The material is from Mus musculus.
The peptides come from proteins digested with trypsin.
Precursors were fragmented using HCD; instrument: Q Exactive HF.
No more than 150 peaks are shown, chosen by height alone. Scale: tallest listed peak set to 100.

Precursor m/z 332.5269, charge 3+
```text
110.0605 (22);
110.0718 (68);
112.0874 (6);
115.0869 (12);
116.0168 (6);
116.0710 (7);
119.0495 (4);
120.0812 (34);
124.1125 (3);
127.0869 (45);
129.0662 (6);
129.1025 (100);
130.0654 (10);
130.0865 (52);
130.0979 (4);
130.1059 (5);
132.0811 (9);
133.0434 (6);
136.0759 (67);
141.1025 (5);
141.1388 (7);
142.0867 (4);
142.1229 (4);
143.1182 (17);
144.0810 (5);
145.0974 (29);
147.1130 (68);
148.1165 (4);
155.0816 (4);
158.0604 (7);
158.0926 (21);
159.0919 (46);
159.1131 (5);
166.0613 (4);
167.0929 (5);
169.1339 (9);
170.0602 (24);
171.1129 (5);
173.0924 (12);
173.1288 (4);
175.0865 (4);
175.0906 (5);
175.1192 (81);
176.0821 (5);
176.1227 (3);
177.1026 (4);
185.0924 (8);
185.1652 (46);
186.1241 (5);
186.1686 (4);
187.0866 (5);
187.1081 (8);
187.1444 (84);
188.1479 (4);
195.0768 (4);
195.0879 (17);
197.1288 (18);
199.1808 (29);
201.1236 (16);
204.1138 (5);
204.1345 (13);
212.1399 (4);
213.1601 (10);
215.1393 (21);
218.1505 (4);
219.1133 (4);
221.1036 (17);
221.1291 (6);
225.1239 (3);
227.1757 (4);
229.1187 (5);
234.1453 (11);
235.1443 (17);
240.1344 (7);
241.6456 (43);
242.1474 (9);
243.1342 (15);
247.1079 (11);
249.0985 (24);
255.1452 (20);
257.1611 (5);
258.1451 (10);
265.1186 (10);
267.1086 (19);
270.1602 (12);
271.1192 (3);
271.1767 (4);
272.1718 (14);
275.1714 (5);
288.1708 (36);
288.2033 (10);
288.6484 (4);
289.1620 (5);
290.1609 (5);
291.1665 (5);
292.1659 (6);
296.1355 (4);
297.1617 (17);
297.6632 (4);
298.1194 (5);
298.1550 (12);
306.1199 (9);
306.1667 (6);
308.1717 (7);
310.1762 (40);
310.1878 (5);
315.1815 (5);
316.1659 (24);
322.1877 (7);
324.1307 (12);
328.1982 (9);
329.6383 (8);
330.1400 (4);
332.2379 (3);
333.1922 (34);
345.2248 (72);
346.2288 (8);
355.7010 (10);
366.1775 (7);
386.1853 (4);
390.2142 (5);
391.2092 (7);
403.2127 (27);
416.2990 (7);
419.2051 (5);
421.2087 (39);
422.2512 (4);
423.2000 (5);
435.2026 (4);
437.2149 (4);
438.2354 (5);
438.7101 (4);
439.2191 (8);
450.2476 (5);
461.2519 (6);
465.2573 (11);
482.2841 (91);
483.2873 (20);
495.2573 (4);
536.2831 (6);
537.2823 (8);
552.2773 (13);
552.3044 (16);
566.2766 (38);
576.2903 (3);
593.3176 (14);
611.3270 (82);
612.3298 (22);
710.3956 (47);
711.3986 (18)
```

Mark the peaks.
* 175.1192 = y1 +R
* 288.2033 = y2 +I
* 345.2248 = y3 +G
* 482.2841 = y4 +H
* 241.6456 = y4++
* 611.3270 = y5 +E
* 306.1667 = y5++
* 710.3956 = y6 +V
* 355.7010 = y6++
* 173.0924 = b2 +AT
* 158.0926 = y1-NH3
* 271.1767 = y2-NH3
* 328.1982 = y3-NH3
* 465.2573 = y4-NH3
* 593.3176 = y5-H2O
* 297.1617 = y5-H2O++
* 155.0816 = b2-H2O
* 145.0974 = a2
* 306.1199 = int EHG-H2O
* 308.1717 = int HGI
* 324.1307 = int EHG
* 366.1775 = int VEH
* 423.2000 = int VEHG
* 437.2149 = int EHGI
* 110.0718 = imm(H)
* 112.0874 = imm(R-NH3)
* 176.1227 = y1 isotope
* 242.1474 = y4++ isotope
* 297.6632 = y5-H2O++ isotope
* 346.2288 = y3 isotope
* 483.2873 = y4 isotope
* 612.3298 = y5 isotope
* 711.3986 = y6 isotope

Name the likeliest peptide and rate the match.
1. ATLVEHGIR | 0.99

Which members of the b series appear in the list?
b2.

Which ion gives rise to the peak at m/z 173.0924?
The identity of the m/z 173.0924 peak is b2: the first 2 residues (AT), charge 1+.

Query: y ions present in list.
y1, y2, y3, y4, y5 and y6.

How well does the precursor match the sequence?
The error is +2.9 ppm relative to the theoretical m/z of 332.5259.